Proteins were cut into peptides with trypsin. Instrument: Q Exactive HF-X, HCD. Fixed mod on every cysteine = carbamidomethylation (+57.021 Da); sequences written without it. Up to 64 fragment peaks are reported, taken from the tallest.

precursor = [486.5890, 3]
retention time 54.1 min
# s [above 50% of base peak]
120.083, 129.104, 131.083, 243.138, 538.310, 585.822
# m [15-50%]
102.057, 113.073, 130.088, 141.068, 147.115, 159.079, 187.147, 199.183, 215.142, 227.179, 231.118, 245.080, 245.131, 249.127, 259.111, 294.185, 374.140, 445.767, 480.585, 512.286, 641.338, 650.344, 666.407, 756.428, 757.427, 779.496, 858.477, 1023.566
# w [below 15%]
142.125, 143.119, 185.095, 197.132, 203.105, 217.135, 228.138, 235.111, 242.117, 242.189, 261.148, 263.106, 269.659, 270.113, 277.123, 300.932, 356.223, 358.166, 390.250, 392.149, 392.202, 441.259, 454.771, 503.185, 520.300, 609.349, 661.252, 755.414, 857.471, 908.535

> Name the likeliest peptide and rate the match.
GTEFDELKPFFK
Conf.: 0.99
Next best: none close

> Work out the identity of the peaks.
{"102.057": "imm E", "120.083": "imm F", "129.104": "y1-H2O+", "130.088": "y1-NH3+", "131.083": "a2+", "141.068": "b2-H2O+", "147.115": "y1+", "159.079": "b2+", "215.142": "internal-EL-CO", "217.135": "internal-PF-CO", "235.111": "internal-FD-CO", "242.189": "internal-LK", "243.138": "internal-EL", "245.080": "internal-DE", "245.131": "internal-PF", "249.127": "internal-EF-CO", "259.111": "internal-EF-H2O", "261.148": "y4-NH3++", "263.106": "internal-FD", "269.659": "y4++", "270.113": "b3-H2O+", "277.123": "internal-EF", "294.185": "y2+", "358.166": "internal-DEL", "374.140": "internal-EFD-H2O", "390.250": "y6++", "392.149": "internal-EFD", "392.202": "internal-PFF", "441.259": "y3+", "445.767": "y7-H2O++", "454.771": "y7++", "480.585": "parent-H2O+++", "512.286": "y8++", "520.300": "y4-H2O+", "538.310": "y4+", "585.822": "y9++", "641.338": "y10-H2O++", "650.344": "y10++", "661.252": "b6-H2O+", "666.407": "y5+", "779.496": "y6+", "908.535": "y7+", "1023.566": "y8+"}

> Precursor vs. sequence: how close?
The calculated m/z is 486.5819, so the error is +14.6 ppm.

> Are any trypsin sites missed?
There are none.

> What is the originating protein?
UDP-N-acetylmuramoylalanine--D-glutamate ligase (murD, A0A1D2LHU6, Brochothrix thermosphacta), residues 359 to 370.